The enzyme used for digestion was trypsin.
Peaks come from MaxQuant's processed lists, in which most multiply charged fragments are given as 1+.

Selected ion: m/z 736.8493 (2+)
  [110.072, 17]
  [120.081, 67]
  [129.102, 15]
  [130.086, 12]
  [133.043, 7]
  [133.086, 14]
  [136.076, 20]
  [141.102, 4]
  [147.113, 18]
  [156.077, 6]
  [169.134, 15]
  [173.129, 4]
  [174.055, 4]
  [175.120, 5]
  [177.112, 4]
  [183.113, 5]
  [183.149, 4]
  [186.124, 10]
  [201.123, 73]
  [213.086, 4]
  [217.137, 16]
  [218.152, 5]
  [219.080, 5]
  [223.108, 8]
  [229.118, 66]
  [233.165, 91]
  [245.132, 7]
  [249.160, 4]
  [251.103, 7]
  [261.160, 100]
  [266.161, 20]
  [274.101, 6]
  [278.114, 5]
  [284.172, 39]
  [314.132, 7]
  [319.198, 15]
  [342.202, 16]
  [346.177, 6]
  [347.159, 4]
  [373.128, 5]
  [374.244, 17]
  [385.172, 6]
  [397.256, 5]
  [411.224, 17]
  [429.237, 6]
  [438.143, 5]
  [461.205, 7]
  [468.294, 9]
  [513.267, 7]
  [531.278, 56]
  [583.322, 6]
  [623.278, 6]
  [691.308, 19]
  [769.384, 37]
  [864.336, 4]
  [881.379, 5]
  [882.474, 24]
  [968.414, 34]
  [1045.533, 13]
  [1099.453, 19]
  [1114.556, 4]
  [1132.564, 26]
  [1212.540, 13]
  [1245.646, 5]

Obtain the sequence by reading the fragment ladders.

The precursor's neutral mass is 1471.684 Da, given m/z 736.8493 and charge 2+.

y ladder from the C-terminus, baseline water + proton = 19.018:
y1 147.113: +128.095 = K
y2 218.152: +71.039 = A
y3 319.198: +101.046 = T
y5 531.278: +212.080 = a gap consistent with D + P
y6 691.308: +160.030 = C(+57.02)
y7 881.379: +190.071 = W(+3.99)
y8 968.414: +87.035 = S
y9 1099.453: +131.039 = M
y10 1212.540: +113.087 = L/I
Last y -> MH+ (whole peptide): 260.15 = a gap consistent with F + L/I

b series, N-terminal residue first, counted from a proton (1.007):
b2 261.160: +260.153 = a gap consistent with F + L/I
b3 374.244: +113.084 = L/I

What the steps support is [gap 260.153]LMSW(kyn)C(cam)[gap 212.080]TAK; they leave the rest open. L = Leu or Ile.

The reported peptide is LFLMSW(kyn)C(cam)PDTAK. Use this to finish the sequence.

260.153 = LF (calculated 260.152)
212.080 = PD (calculated 212.080)
Total: 1471.684 Da calculated, 1471.684 Da from the precursor.

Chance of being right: 90%
Ion assignments: immonium F at 120.081; y1-H2O at 129.102; y1-NH3 at 130.086; immonium C(cam) at 133.043; y1 at 147.113; y2-NH3 at 201.123; PD internal at 213.086; LM-CO internal at 217.137; y2 at 218.152; MS internal at 219.080; a2 at 233.165; LM internal at 245.132; b2 at 261.160; SW(kyn) internal at 278.114; y3 at 319.198; b3 at 374.244; PDTA internal at 385.172; SW(kyn)C(cam) internal at 438.143; y5-H2O at 513.267; y5 at 531.278; y6 at 691.308; y7 at 881.379; y8 at 968.414; y9 at 1099.453; y10 at 1212.540